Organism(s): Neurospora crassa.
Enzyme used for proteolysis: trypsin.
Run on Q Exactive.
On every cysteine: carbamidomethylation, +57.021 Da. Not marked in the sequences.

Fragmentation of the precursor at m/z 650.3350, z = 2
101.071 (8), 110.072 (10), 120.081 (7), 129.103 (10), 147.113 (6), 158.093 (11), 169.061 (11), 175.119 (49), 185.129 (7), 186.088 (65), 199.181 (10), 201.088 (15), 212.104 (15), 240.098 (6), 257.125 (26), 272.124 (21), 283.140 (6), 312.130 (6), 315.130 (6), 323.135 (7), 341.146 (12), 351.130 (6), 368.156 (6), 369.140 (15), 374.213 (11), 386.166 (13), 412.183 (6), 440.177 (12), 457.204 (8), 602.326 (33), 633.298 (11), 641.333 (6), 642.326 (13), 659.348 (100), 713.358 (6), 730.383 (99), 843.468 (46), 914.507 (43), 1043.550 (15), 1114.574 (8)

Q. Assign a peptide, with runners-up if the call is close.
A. ANAEALAGPGSSVR
Probability: 99%

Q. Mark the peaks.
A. 158.093 = a2+; 169.061 = b2-NH3+; 175.119 = y1+; 185.129 = int AL; 186.088 = b2+; 201.088 = int AE; 212.104 = int GPG; 240.098 = b3-NH3+; 257.125 = b3+; 272.124 = int AEA; 283.140 = int AGPG; 315.130 = int NAE; 368.156 = b4-H2O+; 369.140 = b4-NH3+; 386.166 = b4+; 440.177 = b5-NH3+; 457.204 = b5+; 602.326 = y6+; 642.326 = y7-NH3+; 659.348 = y7+; 713.358 = y8-NH3+; 730.383 = y8+; 843.468 = y9+; 914.507 = y10+; 1043.550 = y11+

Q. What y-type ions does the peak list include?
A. y1, y6, y7, y8, y9, y10 and y11.

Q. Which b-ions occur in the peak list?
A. b2, b3, b4 and b5.

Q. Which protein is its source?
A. Chaperone dnaK (NCU09485, Q7SBZ8), residues 169 to 182.

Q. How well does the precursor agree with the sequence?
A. The computed m/z is 650.3362; the error is therefore -1.9 ppm.